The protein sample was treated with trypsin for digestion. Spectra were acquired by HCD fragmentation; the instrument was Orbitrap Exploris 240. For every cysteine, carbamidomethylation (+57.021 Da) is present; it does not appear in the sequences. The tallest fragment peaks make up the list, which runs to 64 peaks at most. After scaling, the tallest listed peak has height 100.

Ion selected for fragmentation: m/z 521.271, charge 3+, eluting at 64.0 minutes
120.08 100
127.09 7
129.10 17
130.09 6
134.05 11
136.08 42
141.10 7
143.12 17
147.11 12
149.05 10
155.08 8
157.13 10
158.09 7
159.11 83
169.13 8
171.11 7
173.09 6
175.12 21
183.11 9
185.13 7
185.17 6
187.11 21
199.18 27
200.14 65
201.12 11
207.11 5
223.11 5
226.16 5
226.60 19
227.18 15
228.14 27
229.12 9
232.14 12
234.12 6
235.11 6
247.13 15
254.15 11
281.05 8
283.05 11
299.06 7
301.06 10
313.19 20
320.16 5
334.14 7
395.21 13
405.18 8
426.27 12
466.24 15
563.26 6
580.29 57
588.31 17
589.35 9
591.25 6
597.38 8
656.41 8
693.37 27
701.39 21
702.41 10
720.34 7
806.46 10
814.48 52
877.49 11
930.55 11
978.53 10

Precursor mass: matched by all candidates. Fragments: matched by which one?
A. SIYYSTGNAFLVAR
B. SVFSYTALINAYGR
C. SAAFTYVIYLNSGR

Answer: B

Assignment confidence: almost certain, 99%
Fragment assignments: {"175.12": "y1", "232.14": "y2", "395.21": "y3", "466.24": "y4", "580.29": "y5", "693.37": "y6", "806.46": "y7", "877.49": "y8", "978.53": "y9", "187.11": "b2", "158.09": "y1-NH3", "563.26": "y5-NH3", "159.11": "a2", "155.08": "internal TA-H2O", "157.13": "internal AL-CO", "173.09": "internal TA", "185.13": "internal AL", "199.18": "internal LI-CO", "200.14": "internal IN-CO", "207.11": "internal FS-CO", "227.18": "internal LI", "228.14": "internal IN", "235.11": "internal FS", "120.08": "immonium F", "136.08": "immonium Y"}